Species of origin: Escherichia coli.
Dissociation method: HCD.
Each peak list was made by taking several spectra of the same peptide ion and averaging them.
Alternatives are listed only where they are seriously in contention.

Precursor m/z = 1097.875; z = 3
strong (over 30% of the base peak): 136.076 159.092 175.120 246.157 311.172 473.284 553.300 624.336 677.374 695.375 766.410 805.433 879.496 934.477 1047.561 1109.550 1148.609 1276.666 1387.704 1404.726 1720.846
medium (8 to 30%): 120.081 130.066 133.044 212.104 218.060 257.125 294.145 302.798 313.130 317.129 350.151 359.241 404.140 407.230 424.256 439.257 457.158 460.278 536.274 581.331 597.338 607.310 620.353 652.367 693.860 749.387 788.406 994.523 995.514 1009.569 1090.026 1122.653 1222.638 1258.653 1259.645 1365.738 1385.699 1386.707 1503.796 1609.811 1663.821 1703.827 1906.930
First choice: NPVLEAAALDDIYWGC[+57.0215]VQQTLEQGFNIAR
Confidence: 99%
Mods: carbamidomethylation on C16; Calculated monoisotopic mass: 3290.6030 Da; Cleavages seen: 27 of 28
Labelled peaks: 175.12 y1; 246.16 y2; 359.24 y3; 473.28 y4; 620.35 y5; 677.37 y6; 805.43 y7; 934.48 y8; 1047.56 y9; 1148.61 y10; 1276.67 y11; 1404.73 y12; 1503.80 y13; 1663.82 y14; 1720.85 y15; 1906.93 y16; 212.10 b2; 311.17 b3; 424.26 b4; 553.30 b5; 624.34 b6; 695.38 b7; 766.41 b8; 879.50 b9; 994.52 b10; 1109.55 b11; 1222.64 b12; 1385.70 b13; 788.41 y7-NH3; 1258.65 y11-H2O; 1259.65 y11-NH3; 1386.71 y12-H2O; 1387.70 y12-NH3; 693.86 y12-H2O(2+); 1703.83 y15-NH3; 294.15 b3-NH3; 407.23 b4-NH3; 536.27 b5-NH3; 607.31 b6-NH3; 749.39 b8-NH3; 218.06 internal GC[+57.0215]; 257.13 internal QQ; 317.13 internal GC[+57.0215]V; 350.15 internal YW; 404.14 internal WGC[+57.0215]; 439.26 internal PVLE; 581.33 internal PVLEAA; 120.08 F immonium; 133.04 C(cam) immonium; 136.08 Y immonium; 159.09 W immonium; 995.51 b10 isotope